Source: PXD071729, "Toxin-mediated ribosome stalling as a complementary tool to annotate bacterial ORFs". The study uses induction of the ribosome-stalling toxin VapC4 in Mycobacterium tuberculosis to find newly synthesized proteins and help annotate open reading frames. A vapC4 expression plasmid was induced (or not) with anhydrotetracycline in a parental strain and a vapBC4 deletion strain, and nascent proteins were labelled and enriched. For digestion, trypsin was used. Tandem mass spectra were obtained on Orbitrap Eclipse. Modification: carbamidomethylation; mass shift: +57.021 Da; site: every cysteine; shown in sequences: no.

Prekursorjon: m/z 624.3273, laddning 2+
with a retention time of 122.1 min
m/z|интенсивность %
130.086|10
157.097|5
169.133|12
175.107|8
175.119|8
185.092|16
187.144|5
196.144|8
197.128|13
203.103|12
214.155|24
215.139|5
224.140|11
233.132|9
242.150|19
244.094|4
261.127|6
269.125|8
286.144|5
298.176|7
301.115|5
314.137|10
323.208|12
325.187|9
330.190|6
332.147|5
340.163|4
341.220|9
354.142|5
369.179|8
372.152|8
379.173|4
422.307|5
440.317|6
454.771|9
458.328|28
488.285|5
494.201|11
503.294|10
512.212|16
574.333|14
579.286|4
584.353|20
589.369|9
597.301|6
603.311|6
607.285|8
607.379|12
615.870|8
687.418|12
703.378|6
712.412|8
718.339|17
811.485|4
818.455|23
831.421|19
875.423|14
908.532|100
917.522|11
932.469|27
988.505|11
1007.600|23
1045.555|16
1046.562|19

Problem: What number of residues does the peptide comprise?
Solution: A total of 11 residues.

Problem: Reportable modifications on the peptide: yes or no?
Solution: No modifications to list.

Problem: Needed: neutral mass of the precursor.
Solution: Neutral mass: 1246.640 Da; formula: (m/z − 1.00728) × 2.

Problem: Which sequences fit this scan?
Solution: TTLTLDDDVVR [very high]

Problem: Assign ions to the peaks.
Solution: y1 175.12, y4 488.29, y5 603.31, y6 718.34, y7 831.42, y8 932.47, y9 1045.56, b2 203.10, b2-H2O 185.09, b3-H2O 298.18, a2 175.11
Another precursor seems to contribute: TTEVMLAGATVR, 2+, precursor 624.83. Ions: b3 332.15, y5 503.29, y6 574.33, y7 687.42, y8 818.46, y9 917.52, y10 1046.56